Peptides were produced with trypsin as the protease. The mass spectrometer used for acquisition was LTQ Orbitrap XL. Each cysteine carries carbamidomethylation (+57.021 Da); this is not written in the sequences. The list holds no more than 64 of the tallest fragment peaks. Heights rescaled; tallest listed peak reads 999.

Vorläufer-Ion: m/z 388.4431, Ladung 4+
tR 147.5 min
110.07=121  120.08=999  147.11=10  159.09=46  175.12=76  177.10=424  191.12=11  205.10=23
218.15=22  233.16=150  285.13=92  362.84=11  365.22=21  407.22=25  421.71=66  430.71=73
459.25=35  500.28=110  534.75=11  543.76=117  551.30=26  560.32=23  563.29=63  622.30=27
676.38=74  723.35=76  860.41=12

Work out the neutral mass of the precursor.
1549.743 Da, i.e. (m/z − 1.00728) × 4.

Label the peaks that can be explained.
175.12,y1 +R
459.25,y3 +FH
622.30,y4 +Y
723.35,y5 +T
860.41,y6 +H
430.71,y6^2
543.76,y8^2 +PE
362.84,y8^3
205.10,b2 +GF
421.71,y6-H2O^2
534.75,y8-H2O^2
177.10,a2
285.13,int. FH
110.07,imm H
120.08,imm F

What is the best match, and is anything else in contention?
GFLFPEHTYFHR
Assignment confidence: 99%

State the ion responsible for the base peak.
m/z 120.08 is imm F: the immonium ion of phenylalanine.